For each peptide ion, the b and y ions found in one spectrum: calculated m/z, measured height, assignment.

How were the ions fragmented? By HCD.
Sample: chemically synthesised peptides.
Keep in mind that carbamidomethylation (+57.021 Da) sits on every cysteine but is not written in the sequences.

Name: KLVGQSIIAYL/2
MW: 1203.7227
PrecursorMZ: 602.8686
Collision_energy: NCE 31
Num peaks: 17
132.102 19 y1
242.186 1 b2
295.165 61 y2
307.187 1 b6(2+)
341.255 5 b3
363.729 6 b7(2+)
366.202 4 y3
398.276 1 b4
420.271 6 b8(2+)
455.790 4 b9(2+)
479.286 1 y4
526.335 7 b5
613.367 14 b6
726.451 57 b7
839.535 51 b8
910.572 100 b9
1073.635 16 b10

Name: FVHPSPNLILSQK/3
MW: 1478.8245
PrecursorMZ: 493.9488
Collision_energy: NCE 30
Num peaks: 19
147.113 7 y1
238.147 2 y4(2+)
275.171 7 y2
284.648 2 b5(2+)
294.689 2 y5(2+)
333.174 5 b6(2+)
362.203 41 y3
384.203 29 b3
390.195 11 b7(2+)
446.737 7 b8(2+)
456.779 2 y8(2+)
475.287 100 y4
568.288 21 b5
588.372 47 y5
701.456 13 y6
779.383 76 b7
815.499 2 y7
892.468 52 b8
1005.552 5 b9

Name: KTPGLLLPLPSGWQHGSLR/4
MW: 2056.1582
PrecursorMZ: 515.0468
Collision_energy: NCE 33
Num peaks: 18
175.119 10 y1
249.158 3 b5(2+)
375.525 6 y10(3+)
432.257 9 y4
470.741 8 y8(2+)
497.308 8 b5
562.783 100 y10(2+)
569.315 10 y5
610.392 25 b6
619.325 7 y11(2+)
667.852 11 y12(2+)
697.374 6 y6
723.476 18 b7
883.453 3 y7
940.475 6 y8
1027.507 6 y9
1124.560 17 y10
1237.644 3 y11

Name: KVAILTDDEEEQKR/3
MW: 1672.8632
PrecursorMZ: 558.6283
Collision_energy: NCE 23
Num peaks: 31
175.119 4 y1
216.140 2 y3(2+)
228.171 12 b2
280.661 2 y4(2+)
299.208 3 b3
303.214 2 y2
345.182 8 y5(2+)
409.704 15 y6(2+)
412.292 7 b4
467.217 13 y7(2+)
493.264 1 b9(2+)
524.731 4 y8(2+)
525.376 6 b5
560.315 7 y4
575.255 15 y9(2+)
626.424 1 b6
631.797 29 y10(2+)
688.339 18 y11(2+)
689.358 6 y5
723.857 100 y12(2+)
741.451 4 b7
773.391 60 y13(2+)
818.400 2 y6
856.477 5 b8
933.427 2 y7
985.520 2 b9
1048.454 2 y8
1114.563 1 b10
1149.502 3 y9
1243.605 1 b11
1262.586 2 y10

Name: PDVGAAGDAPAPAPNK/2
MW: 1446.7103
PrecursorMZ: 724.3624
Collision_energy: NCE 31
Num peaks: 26
147.113 10 y1
213.087 100 b2
261.156 6 y2
312.155 35 b3
358.208 64 y3
369.177 16 b4
429.246 4 y4
440.214 27 b5
511.251 17 b6
526.298 54 y5
568.273 4 b7
597.336 4 y6
618.323 5 y14(2+)
683.299 14 b8
694.388 44 y7
754.337 11 b9
765.425 25 y8
880.452 9 y9
922.427 14 b11
937.474 54 y10
1008.511 44 y11
1079.548 15 y12
1090.516 10 b13
1136.569 44 y13
1235.638 14 y14
1350.665 8 y15

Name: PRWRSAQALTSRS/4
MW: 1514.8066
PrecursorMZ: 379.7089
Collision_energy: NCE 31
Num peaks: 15
106.050 6 y1
225.619 2 y4(2+)
254.161 2 b2
262.151 7 y2
294.828 4 b7(3+)
298.674 2 b4(2+)
342.190 3 b5(2+)
349.183 22 y3
377.709 18 b6(2+)
441.738 88 b7(2+)
450.231 100 y4
477.257 56 b8(2+)
533.799 5 b9(2+)
563.315 6 y5
882.469 2 b7

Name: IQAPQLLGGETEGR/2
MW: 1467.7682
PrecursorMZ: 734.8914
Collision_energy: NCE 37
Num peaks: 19
175.119 10 y1
232.140 23 y2
242.150 86 b2
313.187 20 b3
361.183 4 y3
410.240 10 b4
462.231 16 y4
538.298 2 b5
578.801 11 y11(2+)
591.273 3 y5
614.320 1 y12(2+)
648.295 14 y6
705.316 100 y7
818.400 72 y8
931.484 54 y9
1059.543 16 y10
1156.596 92 y11
1227.633 41 y12
1355.691 1 y13

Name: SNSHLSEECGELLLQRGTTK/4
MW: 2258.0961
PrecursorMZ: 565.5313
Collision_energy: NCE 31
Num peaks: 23
147.113 27 y1
202.082 9 b2
248.160 7 y2
402.240 14 y7(2+)
426.173 5 b4
442.691 9 b8(2+)
458.782 22 y8(2+)
459.250 13 y12(3+)
515.324 41 y9(2+)
539.257 20 b5
574.289 4 y15(3+)
579.846 11 y10(2+)
608.356 100 y11(2+)
626.289 13 b6
686.681 16 y18(3+)
688.372 56 y12(2+)
690.389 12 y6
724.695 9 y19(3+)
752.893 13 y13(2+)
755.332 22 b7
803.473 15 y7
860.930 6 y15(2+)
884.374 19 b8

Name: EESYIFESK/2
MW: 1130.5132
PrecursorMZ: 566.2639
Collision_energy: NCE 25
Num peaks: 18
147.113 3 y1
234.145 25 y2
259.092 15 b2
312.174 1 y5(2+)
346.124 2 b3
363.187 18 y3
393.705 4 y6(2+)
437.221 7 y7(2+)
501.743 1 y8(2+)
509.188 1 b4
510.256 100 y4
622.272 1 b5
623.340 70 y5
769.340 1 b6
786.403 17 y6
873.435 45 y7
898.383 1 b7
1002.478 2 y8

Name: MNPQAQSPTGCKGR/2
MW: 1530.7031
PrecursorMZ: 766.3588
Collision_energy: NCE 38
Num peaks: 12
175.119 20 y1
232.140 13 y2
246.091 30 b2
542.239 10 b5
577.287 11 y5
643.817 59 y12(2+)
775.388 100 y7
862.420 90 y8
990.479 62 y9
1061.516 100 y10
1189.574 14 y11
1286.627 28 y12

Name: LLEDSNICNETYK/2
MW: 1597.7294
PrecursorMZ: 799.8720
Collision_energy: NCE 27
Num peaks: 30
147.113 13 y1
227.175 100 b2
310.176 16 y2
356.218 17 b3
407.674 1 y6(2+)
411.224 22 y3
464.216 1 y7(2+)
471.245 14 b4
521.237 1 y8(2+)
540.266 13 y4
558.277 6 b5
564.753 2 y9(2+)
622.267 1 y10(2+)
654.309 26 y5
672.320 10 b6
686.788 9 y11(2+)
743.330 10 y12(2+)
785.404 9 b7
814.340 80 y6
927.424 26 y7
945.435 1 b8
1041.467 20 y8
1059.478 1 b9
1128.499 25 y9
1188.520 2 b10
1243.526 39 y10
1289.568 1 b11
1372.568 60 y11
1452.631 1 b12
1485.653 4 y12

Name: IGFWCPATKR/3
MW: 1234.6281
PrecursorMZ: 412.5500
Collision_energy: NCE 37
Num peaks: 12
171.113 5 b2
175.119 26 y1
238.153 1 y4(2+)
286.679 6 y5(2+)
303.214 3 y2
318.181 1 b3
366.695 4 y6(2+)
404.262 7 y3
475.299 9 y4
572.352 100 y5
732.382 38 y6
918.461 12 y7

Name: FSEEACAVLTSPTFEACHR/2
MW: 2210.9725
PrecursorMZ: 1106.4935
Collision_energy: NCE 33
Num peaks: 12
175.119 16 y1
493.193 14 b4
543.246 12 y4
564.230 11 b5
795.298 12 b7
894.366 11 b8
1017.457 90 y8
1104.489 78 y9
1205.537 100 y10
1318.621 95 y11
1417.689 29 y12
1488.726 9 y13

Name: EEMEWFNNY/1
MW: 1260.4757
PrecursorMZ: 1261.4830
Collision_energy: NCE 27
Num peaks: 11
259.092 37 b2
296.124 37 y2
390.133 48 b3
410.167 25 y3
519.176 85 b4
557.235 31 y4
705.255 100 b5
743.315 37 y5
852.323 67 b6
966.366 14 b7
1080.409 19 b8